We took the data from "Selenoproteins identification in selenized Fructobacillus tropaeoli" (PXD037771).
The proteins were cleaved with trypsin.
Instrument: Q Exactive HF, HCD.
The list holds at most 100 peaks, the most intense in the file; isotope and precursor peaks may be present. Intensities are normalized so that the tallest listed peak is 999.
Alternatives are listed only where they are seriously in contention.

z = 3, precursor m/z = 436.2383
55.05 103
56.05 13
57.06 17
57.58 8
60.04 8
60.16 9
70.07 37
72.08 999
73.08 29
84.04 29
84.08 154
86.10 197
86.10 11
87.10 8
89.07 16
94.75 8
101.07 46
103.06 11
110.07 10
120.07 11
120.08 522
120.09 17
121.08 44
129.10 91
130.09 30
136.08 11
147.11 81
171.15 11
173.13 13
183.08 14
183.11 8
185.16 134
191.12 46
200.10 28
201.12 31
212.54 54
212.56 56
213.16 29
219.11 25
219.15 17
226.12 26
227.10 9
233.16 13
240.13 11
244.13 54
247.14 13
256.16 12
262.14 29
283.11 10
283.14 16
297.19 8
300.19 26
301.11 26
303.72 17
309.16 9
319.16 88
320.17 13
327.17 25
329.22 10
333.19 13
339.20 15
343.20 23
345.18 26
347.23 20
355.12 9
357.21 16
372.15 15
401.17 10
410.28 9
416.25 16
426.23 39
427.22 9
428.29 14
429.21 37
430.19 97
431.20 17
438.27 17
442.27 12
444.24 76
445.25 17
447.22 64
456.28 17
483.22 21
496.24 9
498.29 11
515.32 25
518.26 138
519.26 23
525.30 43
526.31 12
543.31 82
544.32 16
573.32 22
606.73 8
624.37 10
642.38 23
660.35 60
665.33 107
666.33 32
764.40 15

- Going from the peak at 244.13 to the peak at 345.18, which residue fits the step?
  A residue mass of 101.05, that of threonine (T), matches the observed gap of 101.05.

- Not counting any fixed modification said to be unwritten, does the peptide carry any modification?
  No, there is none to report.

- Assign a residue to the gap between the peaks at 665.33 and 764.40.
  The spacing of 99.07 matches valine (V), whose residue mass is 99.07.

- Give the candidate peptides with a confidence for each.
  1. DKTVVVFAQGDK (secure, 99%)

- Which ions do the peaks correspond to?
  72.08: immonium V; 73.08: immonium V M+1; 84.04: immonium Q-NH3; 84.08: immonium K-NH3; 101.07: immonium Q; 120.08: immonium F; 121.08: immonium F M+1; 129.10: y1-H2O; 130.09: y1-NH3; 147.11: y1; 173.13: internal TV-CO; 183.11: internal TV-H2O; 191.12: internal FA-CO; 200.10: internal AQ; 201.12: internal TV; 219.11: internal FA; 219.15: internal VF-CO; 226.12: b2-H2O; 227.10: b2-NH3; 244.13: b2; 247.14: internal VF; 262.14: y2; 301.11: internal QGD; 319.16: y3; 320.17: y3 M+1; 327.17: b3-H2O; 329.22: internal KTV; 345.18: b3; 372.15: internal AQGD; 416.25: a4; 426.23: b4-H2O; 427.22: b4-NH3; 428.29: internal KTVV; 429.21: y4-H2O; 430.19: y4-NH3; 431.20: y4-NH3 M+1; 444.24: b4; 445.25: b4 M+1; 447.22: y4; 515.32: a5; 518.26: y5; 519.26: y5 M+1; 525.30: b5-H2O; 526.31: b5-H2O M+1; 543.31: b5; 544.32: b5 M+1; 624.37: b6-H2O; 642.38: b6; 665.33: y6; 666.33: y6 M+1; 764.40: y7
Probable second peptide in the scan: VISPESLK (2+), giving 213.16: b2; 300.19: b3; 347.23: y3; 573.32: y5; 660.35: y6